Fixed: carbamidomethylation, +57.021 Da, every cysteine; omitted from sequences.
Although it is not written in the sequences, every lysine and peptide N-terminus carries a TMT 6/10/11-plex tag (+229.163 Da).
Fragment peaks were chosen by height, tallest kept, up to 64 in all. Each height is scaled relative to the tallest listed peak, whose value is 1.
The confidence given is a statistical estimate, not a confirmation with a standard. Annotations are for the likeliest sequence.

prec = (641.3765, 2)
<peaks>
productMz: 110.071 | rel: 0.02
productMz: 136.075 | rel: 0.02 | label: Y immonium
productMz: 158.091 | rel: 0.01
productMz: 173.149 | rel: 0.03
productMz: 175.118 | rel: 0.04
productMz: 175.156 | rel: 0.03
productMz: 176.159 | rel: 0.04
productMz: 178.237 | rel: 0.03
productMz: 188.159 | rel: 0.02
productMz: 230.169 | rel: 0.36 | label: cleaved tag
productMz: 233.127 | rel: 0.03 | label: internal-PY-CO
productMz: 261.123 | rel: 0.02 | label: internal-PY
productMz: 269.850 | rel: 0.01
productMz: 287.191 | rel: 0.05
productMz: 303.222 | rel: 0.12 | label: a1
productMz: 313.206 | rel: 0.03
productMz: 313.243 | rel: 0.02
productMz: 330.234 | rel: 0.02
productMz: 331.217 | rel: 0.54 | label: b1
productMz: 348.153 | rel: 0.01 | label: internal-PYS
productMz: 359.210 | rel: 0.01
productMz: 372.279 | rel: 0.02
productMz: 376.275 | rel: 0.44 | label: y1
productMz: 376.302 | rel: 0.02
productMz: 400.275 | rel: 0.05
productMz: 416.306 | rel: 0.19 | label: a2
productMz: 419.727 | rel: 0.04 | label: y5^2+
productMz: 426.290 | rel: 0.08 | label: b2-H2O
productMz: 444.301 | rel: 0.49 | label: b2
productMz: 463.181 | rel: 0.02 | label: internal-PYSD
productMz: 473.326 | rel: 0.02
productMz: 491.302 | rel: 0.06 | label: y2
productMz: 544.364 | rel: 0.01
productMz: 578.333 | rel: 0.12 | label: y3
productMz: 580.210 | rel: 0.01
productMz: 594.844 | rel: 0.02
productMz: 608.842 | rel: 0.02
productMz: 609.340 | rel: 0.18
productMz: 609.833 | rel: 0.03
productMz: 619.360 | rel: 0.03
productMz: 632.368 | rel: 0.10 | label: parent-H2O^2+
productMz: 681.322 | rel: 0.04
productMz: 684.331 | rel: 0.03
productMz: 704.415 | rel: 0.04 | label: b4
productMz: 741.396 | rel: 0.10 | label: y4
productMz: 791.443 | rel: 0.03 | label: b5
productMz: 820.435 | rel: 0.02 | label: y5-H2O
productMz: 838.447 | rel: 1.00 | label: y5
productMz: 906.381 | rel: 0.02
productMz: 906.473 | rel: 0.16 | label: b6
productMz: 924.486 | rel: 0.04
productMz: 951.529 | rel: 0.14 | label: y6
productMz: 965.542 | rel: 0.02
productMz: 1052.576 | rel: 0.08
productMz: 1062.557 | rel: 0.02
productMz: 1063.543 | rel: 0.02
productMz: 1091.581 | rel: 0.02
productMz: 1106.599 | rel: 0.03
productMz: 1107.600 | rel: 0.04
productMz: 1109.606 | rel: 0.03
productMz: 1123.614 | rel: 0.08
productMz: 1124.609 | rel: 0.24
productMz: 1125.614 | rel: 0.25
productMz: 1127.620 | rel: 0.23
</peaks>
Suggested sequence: TIPYSDK (0.99)
PTMs: only the fixed ones
Calculated mass: 1280.7382 Da
Error: +0.2 ppm
Backbone bonds with an ion: 6 of 6
Protein's organism: Felis catus
Residues whose order the peaks leave open: none

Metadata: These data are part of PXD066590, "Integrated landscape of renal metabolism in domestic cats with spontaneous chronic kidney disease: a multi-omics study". The sample was sourced from Felis catus. Recorded for this sample: material: kidney cortex. The digestion used trypsin. The experiment used Orbitrap Fusion Lumos as its mass spectrometer.